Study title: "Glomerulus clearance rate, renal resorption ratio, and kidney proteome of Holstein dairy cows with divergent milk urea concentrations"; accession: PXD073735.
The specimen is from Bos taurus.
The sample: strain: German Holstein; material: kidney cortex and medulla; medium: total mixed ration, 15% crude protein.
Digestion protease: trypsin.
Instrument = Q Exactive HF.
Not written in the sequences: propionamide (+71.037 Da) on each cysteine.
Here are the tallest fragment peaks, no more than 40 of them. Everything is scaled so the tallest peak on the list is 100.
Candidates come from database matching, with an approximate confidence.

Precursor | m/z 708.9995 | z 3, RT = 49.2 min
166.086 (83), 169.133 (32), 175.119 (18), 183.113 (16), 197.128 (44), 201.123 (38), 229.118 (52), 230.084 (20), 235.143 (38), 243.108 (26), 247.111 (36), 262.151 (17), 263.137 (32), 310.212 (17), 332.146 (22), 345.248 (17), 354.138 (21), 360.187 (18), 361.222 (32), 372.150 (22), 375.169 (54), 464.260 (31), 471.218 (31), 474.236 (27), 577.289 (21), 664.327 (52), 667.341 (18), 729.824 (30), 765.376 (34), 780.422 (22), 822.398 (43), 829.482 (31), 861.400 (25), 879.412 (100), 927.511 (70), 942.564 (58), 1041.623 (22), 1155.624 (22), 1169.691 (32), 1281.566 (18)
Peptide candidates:
* VEGGQPVIGFDM[Oxidation]GGTSTDVSR (confidence 99%)
Mods: oxidation on M12
Elemental formula: C88H141N25O34S
Calculated monoisotopic mass: 2123.9793 Da
Precursor error: -1.3 ppm
Cleavages seen: 12 of 20
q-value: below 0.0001
Peak identities: 175.119 [y1], 262.151 [y2], 361.222 [y3], 577.289 [y5], 664.327 [y6], 765.376 [y7], 822.398 [y8], 879.412 [y9], 729.824 [y14^2], 229.118 [b2], 471.218 [b5], 667.341 [b7], 780.422 [b8], 861.400 [y9-H2O], 1281.566 [y13-CH4SO], 201.123 [a2], 243.108 [internal GGQ], 310.212 [internal PVI], 372.150 [internal EGGQ]
Probably co-isolated: VM[Oxidation]QVLNADAIVVK (2+, m/z 708.40): 247.111 [b2], 345.248 [y3], 375.169 [b3], 474.236 [b4], 829.482 [y8], 942.564 [y9], 1041.623 [y10], 1169.691 [y11]